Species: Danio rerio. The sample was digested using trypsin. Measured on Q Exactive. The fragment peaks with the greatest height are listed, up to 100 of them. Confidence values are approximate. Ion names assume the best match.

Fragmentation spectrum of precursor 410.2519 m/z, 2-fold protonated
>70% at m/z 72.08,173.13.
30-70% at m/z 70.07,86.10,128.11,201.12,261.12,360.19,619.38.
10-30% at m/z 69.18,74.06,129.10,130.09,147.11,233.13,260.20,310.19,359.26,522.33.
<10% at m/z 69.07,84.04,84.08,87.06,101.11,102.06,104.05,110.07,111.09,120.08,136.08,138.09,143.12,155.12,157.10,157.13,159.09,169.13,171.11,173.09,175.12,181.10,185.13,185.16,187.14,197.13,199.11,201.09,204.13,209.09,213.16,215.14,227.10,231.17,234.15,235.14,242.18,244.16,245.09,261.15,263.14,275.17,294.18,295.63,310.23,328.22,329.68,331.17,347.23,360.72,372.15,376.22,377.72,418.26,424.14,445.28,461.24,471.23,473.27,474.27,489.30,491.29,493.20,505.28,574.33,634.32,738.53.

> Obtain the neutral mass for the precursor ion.
Taking the proton mass 1.00728 off the m/z and then multiplying by 2 gives 818.489 Da.

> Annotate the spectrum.
147.11: y1+
260.20: y2+
359.26: y3+
522.33: y4+
619.38: y5+
310.19: y5++
360.72: y6++
201.12: b2+
461.24: b4+
129.10: y1-H2O+
130.09: y1-NH3+
242.18: y2-H2O+
173.13: a2+
171.11: int. TP-CO
181.10: int. TP-H2O
185.16: int. VL-CO
199.11: int. TP
213.16: int. VL
233.13: int. PY-CO
235.14: int. YV-CO
261.12: int. PY
263.14: int. YV
360.19: int. PYV
376.22: int. YVL
473.27: int. PYVL
70.07: imm(P)
72.08: imm(V)
74.06: imm(T)
84.08: imm(K-NH3)
86.10: imm(L/I)
101.11: imm(K)
136.08: imm(Y)

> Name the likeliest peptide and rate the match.
1) VTPYVLK	confident

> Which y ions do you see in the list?
y1, y2, y3, y4, y5 and y6.

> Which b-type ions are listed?
b2 and b4.

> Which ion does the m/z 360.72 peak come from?
What appears at m/z 360.72 is y6++, namely the last 6 residues (TPYVLK), charge 2+.

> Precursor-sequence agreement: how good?
Calc. m/z 410.2524, error -1.1 ppm.